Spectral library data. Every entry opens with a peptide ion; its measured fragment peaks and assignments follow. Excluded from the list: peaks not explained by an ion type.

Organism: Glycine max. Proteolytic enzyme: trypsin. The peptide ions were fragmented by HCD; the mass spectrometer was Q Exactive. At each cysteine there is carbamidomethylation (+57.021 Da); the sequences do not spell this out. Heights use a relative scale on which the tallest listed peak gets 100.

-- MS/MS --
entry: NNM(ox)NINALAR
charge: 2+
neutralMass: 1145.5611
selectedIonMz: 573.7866
#mass/charge | Relative intensity | ion
544.319 | 100 | y5
771.447 | 52 | y7
175.119 | 42 | y1
87.056 | 40 | a1
246.156 | 35 | y2
918.479 | 32 | y8
212.066 | 26 | b2-17
229.093 | 24 | b2
430.277 | 14 | y4
359.239 | 12 | y3
657.402 | 11 | y6
86.097 | 10 | immonium L/I
359.101 | 10 | b3-17
112.087 | 8 | immonium R-17
375.170 | 7 | internal M(ox)NI
376.128 | 7 | b3
Chance of being right: 99%

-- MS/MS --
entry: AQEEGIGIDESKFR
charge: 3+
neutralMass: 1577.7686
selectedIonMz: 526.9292
#mass/charge | Relative intensity | ion
951.488 | 100 | y8
781.382 | 73 | y6
228.134 | 63 | internal GIG
200.103 | 50 | b2
175.119 | 35 | y1
476.248 | 17 | y8^2
183.076 | 16 | b2-17
681.337 | 14 | y12-18^2
537.312 | 14 | y4
561.301 | 12 | y10^2
745.858 | 10 | y13-17^2
532.789 | 10 | y9^2
666.357 | 8 | y5
316.114 | 8 | internal EEG
Chance of being right: 99%